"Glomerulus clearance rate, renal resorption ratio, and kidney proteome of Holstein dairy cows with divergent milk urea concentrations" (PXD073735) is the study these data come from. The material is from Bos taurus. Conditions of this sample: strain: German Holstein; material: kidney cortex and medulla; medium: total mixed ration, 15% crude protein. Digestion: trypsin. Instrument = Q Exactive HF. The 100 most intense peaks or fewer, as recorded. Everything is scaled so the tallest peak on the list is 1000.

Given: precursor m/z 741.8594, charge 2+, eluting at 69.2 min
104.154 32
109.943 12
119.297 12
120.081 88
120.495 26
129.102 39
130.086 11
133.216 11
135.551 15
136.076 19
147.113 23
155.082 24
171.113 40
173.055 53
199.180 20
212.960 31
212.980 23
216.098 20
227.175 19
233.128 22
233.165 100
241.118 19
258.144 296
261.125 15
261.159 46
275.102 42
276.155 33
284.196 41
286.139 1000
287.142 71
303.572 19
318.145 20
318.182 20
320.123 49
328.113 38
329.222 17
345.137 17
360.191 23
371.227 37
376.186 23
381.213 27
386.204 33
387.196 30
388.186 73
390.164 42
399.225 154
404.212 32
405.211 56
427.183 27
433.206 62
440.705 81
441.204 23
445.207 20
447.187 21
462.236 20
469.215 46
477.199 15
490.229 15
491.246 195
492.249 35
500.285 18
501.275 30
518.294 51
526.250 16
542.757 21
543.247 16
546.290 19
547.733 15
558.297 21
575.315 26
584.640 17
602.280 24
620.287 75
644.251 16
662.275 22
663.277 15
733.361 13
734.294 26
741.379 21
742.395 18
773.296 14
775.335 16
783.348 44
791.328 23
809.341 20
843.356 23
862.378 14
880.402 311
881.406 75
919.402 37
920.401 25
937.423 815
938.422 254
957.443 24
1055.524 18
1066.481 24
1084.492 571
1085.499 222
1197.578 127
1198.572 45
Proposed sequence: DGLLFGPYESQEK
Confidence in the match: near certain
Other contenders: none in contention
Calculated monoisotopic mass: 1481.7038 Da
Precursor mass error: +0.3 ppm
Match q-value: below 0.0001
Precursor neutral mass: 1481.704 Da
Assigned peaks:
147.113: y1
276.155: y2
404.212: y3
491.246: y4
620.287: y5
783.348: y6
880.402: y7
440.705: y7++
937.423: y8
469.215: y8++
1084.492: y9
1197.578: y10
173.055: b2
286.139: b3
399.225: b4
546.290: b5
129.102: y1-H2O
130.086: y1-NH3
386.204: y3-H2O
602.280: y5-H2O
1066.481: y9-H2O
381.213: b4-H2O
258.144: a3
371.227: a4
518.294: a5
155.082: int(GP)
171.113: int(GL)
199.180: int(LL-CO)
216.098: int(SQ)
227.175: int(LL)
233.128: int(PY-CO)
233.165: int(LF-CO)
261.125: int(PY)
261.159: int(LF)
284.196: int(GLL)
318.145: int(GPY)
318.182: int(LFG)
345.137: int(ESQ)
390.164: int(PYE)
447.187: int(GPYE)
477.199: int(PYES)
734.294: int(PYESQE)
120.081: imm F
136.076: imm Y
287.142: b3 13C
441.204: y7++ 13C
492.249: y4 13C
881.406: y7 13C
938.422: y8 13C
1085.499: y9 13C
1198.572: y10 13C